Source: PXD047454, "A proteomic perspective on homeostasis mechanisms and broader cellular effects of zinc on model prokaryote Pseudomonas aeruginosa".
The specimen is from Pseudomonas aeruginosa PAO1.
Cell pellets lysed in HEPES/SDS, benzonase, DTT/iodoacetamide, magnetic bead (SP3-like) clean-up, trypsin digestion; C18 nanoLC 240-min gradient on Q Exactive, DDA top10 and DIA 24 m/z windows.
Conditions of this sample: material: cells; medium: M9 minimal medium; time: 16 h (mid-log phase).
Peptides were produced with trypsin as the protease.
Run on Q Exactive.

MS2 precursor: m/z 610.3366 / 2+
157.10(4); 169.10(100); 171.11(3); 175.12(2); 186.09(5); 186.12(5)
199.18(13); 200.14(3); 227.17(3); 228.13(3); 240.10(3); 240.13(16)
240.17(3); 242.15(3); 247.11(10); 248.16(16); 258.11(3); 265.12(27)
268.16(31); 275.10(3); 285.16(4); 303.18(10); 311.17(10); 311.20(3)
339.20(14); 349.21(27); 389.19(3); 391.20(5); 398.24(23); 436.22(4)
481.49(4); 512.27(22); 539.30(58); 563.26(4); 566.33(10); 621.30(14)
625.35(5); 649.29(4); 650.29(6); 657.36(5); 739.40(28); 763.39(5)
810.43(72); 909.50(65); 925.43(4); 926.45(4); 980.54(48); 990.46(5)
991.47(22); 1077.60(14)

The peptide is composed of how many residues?
Peptide length = 12 residues.

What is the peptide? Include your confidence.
{"AAPAVANLYTTK": "very high"}

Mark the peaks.
- y2, 248.16
- y3, 349.21
- y4, 512.27
- y5, 625.35
- y6, 739.40
- y7, 810.43
- y8, 909.50
- y9, 980.54
- y10, 1077.60
- y10(2+), 539.30
- b3, 240.13
- b4, 311.17
- int(AP), 169.10
- int(AV), 171.11
- int(AN), 186.09
- int(NL-CO), 200.14
- int(NL), 228.13
- int(AVA), 242.15
- int(YT-H2O), 247.11
- int(YT), 265.12
- int(PAV), 268.16
- int(VAN), 285.16
- int(APAV), 339.20
- int(NLY), 391.20
- int(VANL), 398.24
- int(PAVANL), 566.33

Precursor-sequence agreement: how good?
Referenced to the computed m/z of 610.3377, the error is -1.8 ppm.